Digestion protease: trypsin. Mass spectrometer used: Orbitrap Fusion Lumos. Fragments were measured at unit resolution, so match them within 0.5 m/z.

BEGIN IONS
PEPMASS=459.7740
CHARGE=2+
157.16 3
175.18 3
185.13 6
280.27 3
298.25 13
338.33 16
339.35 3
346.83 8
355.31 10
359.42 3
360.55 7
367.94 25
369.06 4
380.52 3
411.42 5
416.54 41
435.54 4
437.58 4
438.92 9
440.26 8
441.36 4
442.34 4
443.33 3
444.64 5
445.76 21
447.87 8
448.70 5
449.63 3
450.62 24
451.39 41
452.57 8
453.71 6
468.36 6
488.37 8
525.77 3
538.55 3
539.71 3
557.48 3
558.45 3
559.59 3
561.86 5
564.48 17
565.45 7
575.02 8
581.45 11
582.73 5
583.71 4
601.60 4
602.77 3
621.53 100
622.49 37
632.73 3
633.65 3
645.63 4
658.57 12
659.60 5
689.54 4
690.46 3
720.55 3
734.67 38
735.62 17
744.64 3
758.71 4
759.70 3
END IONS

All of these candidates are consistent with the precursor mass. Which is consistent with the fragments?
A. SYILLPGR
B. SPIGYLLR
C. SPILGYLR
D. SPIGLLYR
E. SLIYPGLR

Candidate D: SPIGLLYR. How many b and y ions match? 4 for A, 10 for B, 11 for C, 14 for D and 5 for E.

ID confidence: confident, 99%
What each peak is:
ion	m/z
y1	175.18
b2	185.13
b3-H2O	280.27
b3	298.25
y2	338.33
b4	355.31
y6^2+	367.94
y7^2+	416.54
b5	468.36
y4	564.48
y4 13C	565.45
b6	581.45
y5	621.53
y5 13C	622.49
y6	734.67
y6 13C	735.62
b7	744.64